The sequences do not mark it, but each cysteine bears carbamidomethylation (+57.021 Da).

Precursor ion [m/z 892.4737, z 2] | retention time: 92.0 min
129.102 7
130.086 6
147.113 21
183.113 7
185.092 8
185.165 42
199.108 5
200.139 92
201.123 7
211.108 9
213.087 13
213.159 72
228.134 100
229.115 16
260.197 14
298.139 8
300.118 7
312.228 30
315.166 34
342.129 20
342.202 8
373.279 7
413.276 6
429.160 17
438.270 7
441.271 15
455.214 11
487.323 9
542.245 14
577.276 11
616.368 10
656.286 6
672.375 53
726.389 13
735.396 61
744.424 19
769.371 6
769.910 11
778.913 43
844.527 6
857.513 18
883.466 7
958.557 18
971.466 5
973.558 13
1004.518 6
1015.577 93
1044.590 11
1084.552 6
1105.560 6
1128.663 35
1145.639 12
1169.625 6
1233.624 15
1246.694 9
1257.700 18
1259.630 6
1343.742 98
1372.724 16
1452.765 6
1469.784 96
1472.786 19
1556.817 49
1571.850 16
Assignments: 147.113: y1 +K, 260.197: y2 +I, 373.279: y3 +L, 487.323: y4 +N, 616.368: y5 +E, 744.424: y6 +Q, 857.513: y7 +L, 958.557: y8 +T, 1015.577: y9 +G, 1128.663: y10 +L, 1257.700: y11 +E, 1372.724: y12 +D, 1469.784: y13 +P, 735.396: y13++, 1556.817: y14 +S, 778.913: y14++, 228.134: b2 +NI, 315.166: b3 +S, 656.286: b6 +PDE, 769.371: b7 +L, 129.102: y1-H2O, 130.086: y1-NH3, 1452.765: y13-NH3, 726.389: y13-H2O++, 769.910: y14-H2O++, 211.108: b2-NH3, 298.139: b3-NH3, 200.139: a2, 883.466: precursor-H2O++, 183.113: internal-IS-H2O, 185.092: internal-SP, 201.123: internal-IS, 213.087: internal-PD, 300.118: internal-SPD, 342.129: internal-PDE, 429.160: internal-SPDE, 455.214: internal-PDEL
What it could be:
- NISPDELGTLQENLIK (0.99)
Calculated mass: 1782.9363 Da
Share of listed intensity explained: 64%
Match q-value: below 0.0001
Measured neutral mass: 1782.933 Da
Residues the ladder does not order: N1-I2
Probable second peptide in the scan: VIVEPTTAEETLQILK, charge 2, m/z 892.51; its peaks: 213.159: b2, 312.228: b3, 441.271: b4, 973.558: y8, 1044.590: y9, 1145.639: y10, 1246.694: y11, 1343.742: y12, 1472.786: y13, 1571.850: y14

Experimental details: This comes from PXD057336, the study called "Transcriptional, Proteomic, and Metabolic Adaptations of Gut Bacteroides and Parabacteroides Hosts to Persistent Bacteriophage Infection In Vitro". Cleaved with trypsin. The peptide ions were fragmented by HCD; the mass spectrometer was Orbitrap Exploris 480.